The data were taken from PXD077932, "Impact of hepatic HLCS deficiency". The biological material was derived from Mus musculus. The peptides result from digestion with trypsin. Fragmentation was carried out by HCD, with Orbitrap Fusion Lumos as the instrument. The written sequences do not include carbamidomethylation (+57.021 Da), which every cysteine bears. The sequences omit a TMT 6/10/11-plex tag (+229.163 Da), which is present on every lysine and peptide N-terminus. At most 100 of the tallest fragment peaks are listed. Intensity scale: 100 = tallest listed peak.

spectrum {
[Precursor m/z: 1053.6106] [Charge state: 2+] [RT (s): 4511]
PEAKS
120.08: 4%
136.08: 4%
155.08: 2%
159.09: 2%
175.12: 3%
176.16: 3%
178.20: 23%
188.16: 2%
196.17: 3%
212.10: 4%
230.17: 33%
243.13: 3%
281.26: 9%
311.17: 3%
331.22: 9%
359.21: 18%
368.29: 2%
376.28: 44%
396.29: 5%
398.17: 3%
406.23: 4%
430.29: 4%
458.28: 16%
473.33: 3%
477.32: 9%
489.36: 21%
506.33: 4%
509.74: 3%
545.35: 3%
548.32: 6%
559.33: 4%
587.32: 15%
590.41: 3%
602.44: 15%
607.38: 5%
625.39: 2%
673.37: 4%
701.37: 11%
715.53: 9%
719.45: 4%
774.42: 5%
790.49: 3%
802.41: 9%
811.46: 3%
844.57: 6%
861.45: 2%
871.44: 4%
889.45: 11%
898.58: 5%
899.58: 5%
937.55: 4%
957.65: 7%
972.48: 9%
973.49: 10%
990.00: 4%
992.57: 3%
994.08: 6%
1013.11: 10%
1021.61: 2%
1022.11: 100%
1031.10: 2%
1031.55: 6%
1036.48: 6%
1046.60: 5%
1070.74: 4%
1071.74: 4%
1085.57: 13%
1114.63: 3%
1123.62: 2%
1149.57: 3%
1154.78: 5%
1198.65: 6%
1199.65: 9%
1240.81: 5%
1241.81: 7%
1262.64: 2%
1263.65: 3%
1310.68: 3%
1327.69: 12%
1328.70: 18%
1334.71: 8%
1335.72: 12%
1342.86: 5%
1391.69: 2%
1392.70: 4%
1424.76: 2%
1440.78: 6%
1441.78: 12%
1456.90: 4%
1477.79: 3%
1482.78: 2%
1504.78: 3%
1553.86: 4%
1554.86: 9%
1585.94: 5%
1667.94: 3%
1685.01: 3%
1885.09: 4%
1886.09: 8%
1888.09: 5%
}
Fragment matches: 376.28 (y1) | 489.36 (y2) | 602.44 (y3) | 715.53 (y4) | 844.57 (y5) | 957.65 (y6) | 1070.74 (y7) | 359.21 (b1) | 458.28 (b2) | 587.32 (b3) | 701.37 (b4) | 802.41 (b5) | 889.45 (b6) | 1036.48 (b7) | 1149.57 (b8) | 1262.64 (b9) | 1391.69 (b10) | 1504.78 (b11) | 1240.81 (y9-CH4SO) | 871.44 (b6-H2O) | 972.48 (b7-CH4SO) | 1085.57 (b8-CH4SO) | 1198.65 (b9-CH4SO) | 1327.69 (b10-CH4SO) | 1440.78 (b11-CH4SO) | 1553.86 (b12-CH4SO) | 331.22 (a1) | 430.29 (a2) | 559.33 (a3) | 673.37 (a4) | 774.42 (a5) | 861.45 (a6) | 1021.61 (prec-CH4SO 2+) | 230.17 (whole tag) | 973.49 (b7-CH4SO M+1) | 1071.74 (y7 M+1) | 1241.81 (y9-CH4SO M+1) | 1263.65 (b9 M+1) | 1328.70 (b10-CH4SO M+1)
Putative peptide: EVENTSM(+15.99)ILELIIK
Posterior probability: 99%
Calculated monoisotopic mass: 2105.2059 Da; Precursor error: +0.3 ppm; Bonds covered: 13 of 13; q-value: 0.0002; From protein: GTPase IMAP family member 4 (Gimap4, Q99JY3); Species: Mus musculus; Neutral mass: 2105.207 Da